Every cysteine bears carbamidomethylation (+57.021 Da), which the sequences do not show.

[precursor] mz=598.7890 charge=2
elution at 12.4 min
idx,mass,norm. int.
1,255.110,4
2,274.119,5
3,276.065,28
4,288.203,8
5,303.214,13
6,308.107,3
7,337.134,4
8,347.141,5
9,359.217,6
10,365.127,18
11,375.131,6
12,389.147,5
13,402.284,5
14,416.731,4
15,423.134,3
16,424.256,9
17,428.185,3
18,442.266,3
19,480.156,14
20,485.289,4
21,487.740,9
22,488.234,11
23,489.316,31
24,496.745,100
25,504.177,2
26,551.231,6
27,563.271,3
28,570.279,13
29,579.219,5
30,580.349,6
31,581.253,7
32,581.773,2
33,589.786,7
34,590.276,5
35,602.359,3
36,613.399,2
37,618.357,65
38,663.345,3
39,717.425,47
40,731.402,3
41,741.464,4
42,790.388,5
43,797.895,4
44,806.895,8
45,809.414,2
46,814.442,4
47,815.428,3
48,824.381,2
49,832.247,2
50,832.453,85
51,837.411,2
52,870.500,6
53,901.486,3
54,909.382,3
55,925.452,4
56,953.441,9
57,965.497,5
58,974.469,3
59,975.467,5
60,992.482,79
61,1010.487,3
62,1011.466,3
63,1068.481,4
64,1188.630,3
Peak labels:
303.21,y(2)
402.28,y(3)
489.32,y(4)
618.36,y(5)
717.43,y(6)
359.22,y(6)++
832.45,y(7)
416.73,y(7)++
992.48,y(8)
496.75,y(8)++
570.28,y(9)++
365.13,b(3)
480.16,b(4)
579.22,b(5)
814.44,y(7)-H2O
815.43,y(7)-NH3
974.47,y(8)-H2O
487.74,y(8)-H2O++
488.23,y(8)-NH3++
337.13,a(3)
551.23,a(5)
589.79,parent-H2O++
590.28,parent-NH3++
276.07,internal-CD
308.11,internal-FC
375.13,internal-CDV
423.13,internal-FCD
504.18,internal-CDVE
Best match: GFCDVESVKR [near certain]
Mods: only the fixed ones
Elemental formula: C50H81N15O17S
Bond coverage: 8 of 9
Order not fixed by the main ion series: K9-R10

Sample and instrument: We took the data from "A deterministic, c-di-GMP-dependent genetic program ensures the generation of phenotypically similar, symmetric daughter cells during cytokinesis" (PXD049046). Sample: Myxococcus xanthus. Sample details: material: cells; treatment: biotin 100 µM and cephalexin 35 µg/ml; time: 4 h; medium: 1% CTT liquid medium; extract: streptavidin enrichment of biotinylated proteins, on-bead tryptic digest. Proteolysis was carried out with trypsin. Setup: Orbitrap Exploris 480, HCD.